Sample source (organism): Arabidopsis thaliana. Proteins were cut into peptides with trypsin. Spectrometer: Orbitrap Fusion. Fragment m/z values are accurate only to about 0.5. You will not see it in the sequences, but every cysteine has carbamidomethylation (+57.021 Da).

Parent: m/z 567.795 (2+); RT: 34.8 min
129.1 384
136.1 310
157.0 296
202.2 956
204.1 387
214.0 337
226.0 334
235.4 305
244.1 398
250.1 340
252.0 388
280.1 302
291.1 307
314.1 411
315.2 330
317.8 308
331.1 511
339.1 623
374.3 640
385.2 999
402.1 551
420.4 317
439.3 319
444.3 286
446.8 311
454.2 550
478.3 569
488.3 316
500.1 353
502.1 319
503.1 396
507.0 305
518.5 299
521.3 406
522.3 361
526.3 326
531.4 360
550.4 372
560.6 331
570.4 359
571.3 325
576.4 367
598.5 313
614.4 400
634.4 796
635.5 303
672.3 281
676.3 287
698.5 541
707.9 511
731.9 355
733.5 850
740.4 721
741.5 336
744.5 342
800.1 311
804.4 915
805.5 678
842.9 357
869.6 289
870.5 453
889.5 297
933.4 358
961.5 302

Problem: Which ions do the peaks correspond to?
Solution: 204.1 is y2; 374.3 is y4; 521.3 is y5; 634.4 is y6; 317.8 is y6²⁺; 733.5 is y7; 804.4 is y8; 933.4 is y9; 202.2 is b2; 331.1 is b3; 402.1 is b4; 614.4 is b6; 129.1 is y1-H2O; 635.5 is y6 iso1

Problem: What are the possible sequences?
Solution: SNEAVLM(+15.99)GIGK [almost certain, 99%]

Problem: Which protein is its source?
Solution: Eukaryotic translation initiation factor isoform 4E (EIF(ISO)4E, O04663), residues 161 to 171.